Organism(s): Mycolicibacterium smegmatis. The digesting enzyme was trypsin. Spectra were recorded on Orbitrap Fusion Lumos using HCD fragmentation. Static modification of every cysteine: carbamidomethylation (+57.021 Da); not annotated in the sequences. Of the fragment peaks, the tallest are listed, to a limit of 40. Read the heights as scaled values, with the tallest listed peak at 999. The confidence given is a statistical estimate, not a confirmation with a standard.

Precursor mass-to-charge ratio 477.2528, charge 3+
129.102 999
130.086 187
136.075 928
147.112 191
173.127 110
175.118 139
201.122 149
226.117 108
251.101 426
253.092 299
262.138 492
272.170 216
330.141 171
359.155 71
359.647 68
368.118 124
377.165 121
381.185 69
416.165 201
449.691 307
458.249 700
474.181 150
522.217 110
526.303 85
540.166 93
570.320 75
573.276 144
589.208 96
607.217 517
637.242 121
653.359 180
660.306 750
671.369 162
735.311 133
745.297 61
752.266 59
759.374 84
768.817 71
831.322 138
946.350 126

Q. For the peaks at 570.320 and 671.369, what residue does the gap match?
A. Here the gap is 101.049, a match for threonine (T) with its residue mass of 101.048.

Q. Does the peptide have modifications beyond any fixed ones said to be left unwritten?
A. No, there is none to report.

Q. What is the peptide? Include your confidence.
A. LKVNDTVSDWPR
Reliability: 99%

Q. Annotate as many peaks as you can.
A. 175.118: y1, 272.170: y2, 458.249: y3, 573.276: y4, 660.306: y5, 759.374: y6, 570.320: b5, 671.369: b6, 653.359: b6-H2O

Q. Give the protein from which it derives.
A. Polyketide synthase PKS13 (pks13, I7FMV0), residues 510 to 521; it is shared, with other genes numbering 1.

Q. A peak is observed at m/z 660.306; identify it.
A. The ion y5 accounts for m/z 660.306: the last 5 residues (SDWPR), charge 1+.